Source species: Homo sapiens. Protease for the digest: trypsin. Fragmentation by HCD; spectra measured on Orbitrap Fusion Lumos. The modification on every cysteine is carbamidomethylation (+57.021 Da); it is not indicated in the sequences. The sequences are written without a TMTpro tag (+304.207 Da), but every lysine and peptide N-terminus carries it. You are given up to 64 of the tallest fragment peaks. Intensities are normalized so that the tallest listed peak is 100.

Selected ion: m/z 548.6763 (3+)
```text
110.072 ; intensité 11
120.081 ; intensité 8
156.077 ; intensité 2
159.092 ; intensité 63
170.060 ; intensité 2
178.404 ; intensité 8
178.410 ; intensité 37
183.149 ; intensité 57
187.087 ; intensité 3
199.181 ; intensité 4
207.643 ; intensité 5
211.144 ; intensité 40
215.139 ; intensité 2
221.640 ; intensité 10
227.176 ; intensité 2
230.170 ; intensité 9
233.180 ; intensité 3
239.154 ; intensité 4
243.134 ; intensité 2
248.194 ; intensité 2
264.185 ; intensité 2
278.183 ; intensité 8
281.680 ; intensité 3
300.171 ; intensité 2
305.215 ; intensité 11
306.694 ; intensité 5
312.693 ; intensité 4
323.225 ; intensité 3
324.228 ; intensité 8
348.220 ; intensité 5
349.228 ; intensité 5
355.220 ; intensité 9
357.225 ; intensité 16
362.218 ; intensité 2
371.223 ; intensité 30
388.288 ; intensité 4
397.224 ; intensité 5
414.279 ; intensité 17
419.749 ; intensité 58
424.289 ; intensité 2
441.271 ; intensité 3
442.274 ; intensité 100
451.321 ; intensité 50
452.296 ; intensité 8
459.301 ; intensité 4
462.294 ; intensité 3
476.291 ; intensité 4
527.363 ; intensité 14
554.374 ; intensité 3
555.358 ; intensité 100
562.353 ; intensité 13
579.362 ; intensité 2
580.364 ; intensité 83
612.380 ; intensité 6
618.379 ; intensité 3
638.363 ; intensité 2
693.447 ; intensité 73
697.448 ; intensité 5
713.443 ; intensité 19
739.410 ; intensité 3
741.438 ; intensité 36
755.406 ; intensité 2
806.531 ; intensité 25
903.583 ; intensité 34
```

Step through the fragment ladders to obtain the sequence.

In neutral form, the 3+ precursor at m/z 548.6763 has a mass of 1643.007 Da.

The y-ion series, read from the C-terminus, with a start of 19.018 (water plus a proton):
y1 451.321: +432.303 = K(+304.21)
y2 580.364: +129.043 = E
y3 693.447: +113.083 = L/I
y4 806.531: +113.084 = L/I
y5 903.583: +97.052 = P
MH+ - last y ion: 740.43 = residues not identified by this step

b-ion ladder, read starting at the N-terminus, from a single proton (1.007):
b1 442.274: +441.267 = H with the terminal +304.21
b2 555.358: +113.084 = L/I
b3 741.438: +186.080 = W

The match is HLWPLIEK (calculated mass 1643.006 Da). Note that the steps do not separate L from I.

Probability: 99%
Peak annotations: 110.072 = imm. H | 159.092 = imm. W | 183.149 = int PL-CO | 199.181 = int LI-CO | 211.144 = int PL | 215.139 = int IE-CO | 221.640 = b1++ | 227.176 = int LI | 243.134 = int IE | 278.183 = b2++ | 281.680 = y2-H2O++ | 300.171 = int LW | 305.215 = intact tag | 324.228 = int PLI | 362.218 = b3-H2O++ | 371.223 = b3++ | 397.224 = int LWP | 414.279 = a1 | 419.749 = b4++ | 442.274 = b1 | 451.321 = y1 | 452.296 = y5++ | 476.291 = b5++ | 527.363 = a2 | 555.358 = b2 | 562.353 = y2-H2O | 580.364 = y2 | 693.447 = y3 | 713.443 = a3 | 741.438 = b3 | 806.531 = y4 | 903.583 = y5